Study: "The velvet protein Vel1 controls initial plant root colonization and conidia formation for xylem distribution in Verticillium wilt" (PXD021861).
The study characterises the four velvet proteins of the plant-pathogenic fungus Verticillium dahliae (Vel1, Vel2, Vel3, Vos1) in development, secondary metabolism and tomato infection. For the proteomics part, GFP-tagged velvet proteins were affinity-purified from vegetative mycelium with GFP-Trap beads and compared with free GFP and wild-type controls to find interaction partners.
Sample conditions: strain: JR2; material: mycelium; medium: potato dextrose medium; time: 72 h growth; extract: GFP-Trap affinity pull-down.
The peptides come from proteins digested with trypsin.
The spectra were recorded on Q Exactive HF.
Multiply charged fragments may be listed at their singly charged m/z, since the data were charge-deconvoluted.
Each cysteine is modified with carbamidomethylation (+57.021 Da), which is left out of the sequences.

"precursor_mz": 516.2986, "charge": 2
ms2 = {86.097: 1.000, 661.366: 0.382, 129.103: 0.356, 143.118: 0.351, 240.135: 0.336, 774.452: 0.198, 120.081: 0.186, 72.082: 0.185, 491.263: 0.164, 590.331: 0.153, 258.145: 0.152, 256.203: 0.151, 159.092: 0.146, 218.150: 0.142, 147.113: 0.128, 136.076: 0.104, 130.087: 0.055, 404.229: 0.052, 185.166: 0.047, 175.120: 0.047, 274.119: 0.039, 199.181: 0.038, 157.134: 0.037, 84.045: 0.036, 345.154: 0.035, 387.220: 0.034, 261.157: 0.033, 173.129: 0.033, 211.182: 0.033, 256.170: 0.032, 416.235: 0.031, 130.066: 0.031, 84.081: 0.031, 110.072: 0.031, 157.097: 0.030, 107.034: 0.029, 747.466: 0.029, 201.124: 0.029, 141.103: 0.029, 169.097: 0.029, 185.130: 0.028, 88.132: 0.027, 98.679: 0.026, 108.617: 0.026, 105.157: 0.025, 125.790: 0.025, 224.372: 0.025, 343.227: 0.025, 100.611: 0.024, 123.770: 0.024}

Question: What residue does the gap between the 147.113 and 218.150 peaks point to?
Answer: The residue matching the gap of 71.037 is alanine (A), residue mass 71.037.

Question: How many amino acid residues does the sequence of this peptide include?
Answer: Residue count: 10.

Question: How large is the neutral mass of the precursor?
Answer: 1030.583 Da, calculated as (m/z − 1.00728) × 2.

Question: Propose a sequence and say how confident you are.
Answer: GSILAVSWAK [near certain, 99%]

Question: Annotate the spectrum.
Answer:
147.113	y1 +K
218.150	y2 +A
404.229	y3 +W
491.263	y4 +S
590.331	y5 +V
661.366	y6 +A
774.452	y7 +L
258.145	b3 +GSI
129.103	y1-H2O
130.087	y1-NH3
201.124	y2-NH3
240.135	b3-H2O
157.134	int. LA-CO
185.130	int. LA
274.119	int. SW
345.154	int. SWA
72.082	imm. V
84.081	imm. K-NH3
86.097	imm. L/I
159.092	imm. W

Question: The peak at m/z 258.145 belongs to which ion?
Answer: Peak m/z 258.145 -> b3: the first 3 residues (GSI), charge 1+.

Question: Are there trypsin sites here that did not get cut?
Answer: Zero missed sites.